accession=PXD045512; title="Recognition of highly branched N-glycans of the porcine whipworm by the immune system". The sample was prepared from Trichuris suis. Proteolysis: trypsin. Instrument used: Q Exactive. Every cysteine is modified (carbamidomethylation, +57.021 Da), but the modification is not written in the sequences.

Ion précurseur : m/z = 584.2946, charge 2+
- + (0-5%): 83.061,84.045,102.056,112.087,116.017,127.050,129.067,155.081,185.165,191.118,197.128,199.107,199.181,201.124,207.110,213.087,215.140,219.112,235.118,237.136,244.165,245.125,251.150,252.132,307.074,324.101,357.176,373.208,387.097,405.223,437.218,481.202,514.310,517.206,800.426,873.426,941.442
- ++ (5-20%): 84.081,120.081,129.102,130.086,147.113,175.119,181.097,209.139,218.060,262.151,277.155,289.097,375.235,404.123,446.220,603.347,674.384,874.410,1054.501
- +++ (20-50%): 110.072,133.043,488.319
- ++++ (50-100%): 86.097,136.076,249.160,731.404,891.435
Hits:
- LYCGADLISR, probability 99%
Mods: only the fixed ones
Bond coverage: 9 of 9
Neutral mass: 1166.575 Da
Order not fixed by the main ion series: none
Fragment matches:
m/z 86.097: imm. L/I
m/z 112.087: imm. R-NH3
m/z 129.067: internal-GA
m/z 133.043: imm. C(cam)
m/z 136.076: imm. Y
m/z 175.119: y1+
m/z 201.124: internal-IS
m/z 218.060: internal-CG
m/z 245.125: y2-NH3+
m/z 249.160: a2+
m/z 262.151: y2+
m/z 277.155: b2+
m/z 289.097: internal-CGA
m/z 324.101: internal-YC
m/z 357.176: internal-GADL
m/z 375.235: y3+
m/z 404.123: internal-CGAD
m/z 437.218: y8-H2O++
m/z 446.220: y8++
m/z 488.319: y4+
m/z 603.347: y5+
m/z 674.384: y6+
m/z 731.404: y7+
m/z 873.426: y8-H2O+
m/z 874.410: y8-NH3+
m/z 891.435: y8+
m/z 1054.501: y9+